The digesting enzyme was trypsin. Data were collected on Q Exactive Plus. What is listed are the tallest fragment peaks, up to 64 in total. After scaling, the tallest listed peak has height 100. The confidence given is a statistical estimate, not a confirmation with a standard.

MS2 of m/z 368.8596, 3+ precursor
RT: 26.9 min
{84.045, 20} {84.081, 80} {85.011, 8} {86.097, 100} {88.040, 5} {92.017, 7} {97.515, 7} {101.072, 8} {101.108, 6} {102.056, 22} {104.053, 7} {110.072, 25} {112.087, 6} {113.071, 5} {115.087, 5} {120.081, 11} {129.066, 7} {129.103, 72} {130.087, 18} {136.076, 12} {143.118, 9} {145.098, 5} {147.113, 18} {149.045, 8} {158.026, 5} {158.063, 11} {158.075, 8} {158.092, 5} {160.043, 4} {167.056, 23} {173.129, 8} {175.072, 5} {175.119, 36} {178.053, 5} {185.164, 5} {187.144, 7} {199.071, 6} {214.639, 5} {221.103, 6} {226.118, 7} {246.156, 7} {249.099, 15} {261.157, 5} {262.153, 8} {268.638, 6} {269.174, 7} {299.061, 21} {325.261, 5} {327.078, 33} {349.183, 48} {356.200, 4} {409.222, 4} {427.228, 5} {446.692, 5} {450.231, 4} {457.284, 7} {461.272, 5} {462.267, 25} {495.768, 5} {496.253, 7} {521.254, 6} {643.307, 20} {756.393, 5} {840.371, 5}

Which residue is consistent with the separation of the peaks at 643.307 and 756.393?
The match is leucine or isoleucine (L/I): gap 113.086, residue mass 113.084.

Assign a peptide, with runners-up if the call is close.
KGPGSSEISSR
Conf.: confident

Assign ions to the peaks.
mz,ion
84.045,Imm-E-H2O
84.081,Imm-K-NH3
86.097,Imm-L/I
101.108,a1
102.056,Imm-E
112.087,Imm-R-NH3
158.092,y1-NH3
175.119,y1
262.153,y2
349.183,y3
409.222,b5-H2O
427.228,b5
462.267,y4
496.253,b6-H2O
643.307,b7
756.393,b8

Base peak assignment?
The m/z 86.097 peak is Imm-L/I, meaning the immonium ion of leucine or isoleucine.